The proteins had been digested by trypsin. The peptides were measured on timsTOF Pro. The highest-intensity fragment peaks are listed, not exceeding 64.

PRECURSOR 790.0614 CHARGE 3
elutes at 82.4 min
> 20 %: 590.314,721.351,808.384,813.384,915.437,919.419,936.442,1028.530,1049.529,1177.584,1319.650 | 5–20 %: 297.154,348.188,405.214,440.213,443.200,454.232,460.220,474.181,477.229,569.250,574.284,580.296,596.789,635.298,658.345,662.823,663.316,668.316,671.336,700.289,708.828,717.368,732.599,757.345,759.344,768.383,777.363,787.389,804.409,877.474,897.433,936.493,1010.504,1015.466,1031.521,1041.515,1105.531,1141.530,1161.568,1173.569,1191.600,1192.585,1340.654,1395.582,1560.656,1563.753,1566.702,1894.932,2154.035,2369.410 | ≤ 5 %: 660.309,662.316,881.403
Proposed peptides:
- TIVSQEEQIYQLQSMLESNK: very high, 99%
Modified residues: none
Formula: C101H166N26O37S
Explained intensity: 66%
Cleavages seen: 13 of 19
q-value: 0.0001
Residues whose order the peaks leave open: T1-I2, V3-E6, S18-K20
Explained peaks:
y(3)	348.188
int QIY	405.214
y(8)-NH3++	460.220
int SQEE	474.181
y(4)	477.229
y(10)-H2O++	580.296
y(5)	590.314
b(6)	658.345
y(11)-NH3++	662.316
y(11)-NH3++ isotope	662.823
y(6)	721.351
b(7)	787.389
y(7)	808.384
b(8)-H2O	897.433
b(8)	915.437
y(8)-NH3	919.419
y(8)	936.442
b(9)-H2O	1010.504
b(9)	1028.530
y(9)-H2O	1031.521
y(9)	1049.529
b(10)-H2O	1173.569
y(10)	1177.584
b(10)	1191.600
b(11)	1319.650
y(11)	1340.654
y(18)	2154.035